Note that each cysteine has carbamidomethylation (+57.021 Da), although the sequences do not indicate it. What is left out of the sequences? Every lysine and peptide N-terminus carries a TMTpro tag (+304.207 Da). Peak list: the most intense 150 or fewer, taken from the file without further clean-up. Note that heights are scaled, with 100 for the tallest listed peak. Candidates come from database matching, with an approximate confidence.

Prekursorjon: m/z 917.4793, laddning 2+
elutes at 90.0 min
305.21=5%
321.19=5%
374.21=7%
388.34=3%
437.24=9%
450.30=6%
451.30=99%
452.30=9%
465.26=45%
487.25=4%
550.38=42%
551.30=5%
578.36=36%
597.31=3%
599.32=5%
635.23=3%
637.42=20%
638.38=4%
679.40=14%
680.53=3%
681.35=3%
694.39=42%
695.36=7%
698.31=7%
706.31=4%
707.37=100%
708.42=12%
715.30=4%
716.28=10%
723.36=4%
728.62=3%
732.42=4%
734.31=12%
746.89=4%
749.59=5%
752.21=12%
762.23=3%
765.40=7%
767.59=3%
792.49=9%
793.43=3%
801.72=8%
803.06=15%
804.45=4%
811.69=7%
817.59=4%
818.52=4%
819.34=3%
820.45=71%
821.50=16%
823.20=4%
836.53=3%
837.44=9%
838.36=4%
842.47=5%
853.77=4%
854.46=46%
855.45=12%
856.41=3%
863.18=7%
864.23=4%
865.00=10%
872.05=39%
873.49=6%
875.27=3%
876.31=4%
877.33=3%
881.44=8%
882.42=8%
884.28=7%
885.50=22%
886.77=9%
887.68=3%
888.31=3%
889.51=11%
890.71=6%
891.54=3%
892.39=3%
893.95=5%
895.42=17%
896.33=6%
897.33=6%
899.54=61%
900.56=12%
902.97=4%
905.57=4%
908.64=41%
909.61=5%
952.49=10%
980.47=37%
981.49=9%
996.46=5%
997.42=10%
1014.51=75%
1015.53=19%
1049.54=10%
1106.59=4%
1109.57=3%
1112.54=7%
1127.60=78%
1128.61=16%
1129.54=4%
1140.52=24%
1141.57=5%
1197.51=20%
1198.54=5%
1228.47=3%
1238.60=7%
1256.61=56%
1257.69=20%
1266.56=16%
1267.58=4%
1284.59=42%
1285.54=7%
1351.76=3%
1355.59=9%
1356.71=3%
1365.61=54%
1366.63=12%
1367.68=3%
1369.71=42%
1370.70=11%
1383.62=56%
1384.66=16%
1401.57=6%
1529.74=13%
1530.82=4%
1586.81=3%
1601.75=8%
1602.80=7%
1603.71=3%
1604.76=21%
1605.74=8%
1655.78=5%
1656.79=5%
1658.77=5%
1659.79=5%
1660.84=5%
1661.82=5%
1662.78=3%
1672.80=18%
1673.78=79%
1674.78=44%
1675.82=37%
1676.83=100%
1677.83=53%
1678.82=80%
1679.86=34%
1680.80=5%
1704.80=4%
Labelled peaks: b3 at 707.37; y1 at 451.30; y7 at 1127.60; y6 at 1014.51; b4 at 820.45; b9 at 1383.62; y8 at 1256.61; b9-18 at 1365.61; y5 at 854.46; b1 at 465.26; y2 at 550.38; y9 at 1369.71; y4 at 694.39; b8 at 1284.59; precursor-18^2 at 908.64; b5 at 980.47; b2 at 578.36; b6 at 1140.52; y8 M+1 at 1257.69; b7 at 1197.51; y3 at 637.42; y6 M+1 at 1015.53; b8-18 at 1266.56; b9 M+1 at 1384.66; b4 M+1 at 821.50; y7 M+1 at 1128.61; a3 at 679.40; b9-18 M+1 at 1366.63; y5 M+1 at 855.45; b3 M+1 at 708.42; y9 M+1 at 1370.70; y6-17 at 997.42; a5 at 952.49; b5 M+1 at 981.49; a4 at 792.49; y1 M+1 at 452.30; y5-17 at 837.44; a1 at 437.24; y8-18 at 1238.60; b8 M+1 at 1285.54; y4 M+1 at 695.36; a6 at 1112.54; b7 M+1 at 1198.54; y6-18 at 996.46; b6 M+1 at 1141.57; y2 M+1 at 551.30; y3 M+1 at 638.38; b8-18 M+1 at 1267.58; y5-17 M+1 at 838.36; y5-18 at 836.53; y7-18 at 1109.57; y9-18 at 1351.76
Possible sequences:
#1 CIELCCGSVK, 0.99
Molecular formula: C64[13C]14H134N16[15N]4O23S3
Calculated mass: 1832.9444 Da
Precursor mass error: -0.2 ppm
Share of listed intensity explained: 55%
Backbone bonds with an ion: 9 of 9
From protein: Sodium/potassium-transporting ATPase subunit alpha-1 (ATP1A1, P05023)
Location: 459-468
Taxon: Homo sapiens
Measured neutral mass: 1832.944 Da
Order not shown by the fragments: none

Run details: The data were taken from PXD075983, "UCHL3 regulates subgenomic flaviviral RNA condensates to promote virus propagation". Sample from Homo sapiens. Biotin-labelled proteins captured on streptavidin magnetic beads, eluted by boiling, digested, TMT labelled, peptides fractionated; LC-MS/MS on Q Exactive Orbitrap. Conditions of this sample: strain: HEK293; material: streptavidin pulldown of cell lysate; extract: biotinylated proteins (BASU proximity labelling, streptavidin enrichment); mixed conditions: ZIKV sfRNA-BoxB or control RNA motif, Zika virus or mock infection. Proteins were proteolysed with trypsin. Spectra were acquired by CID fragmentation; the instrument was Q Exactive HF. Expect fragment mass errors of up to 0.5 m/z.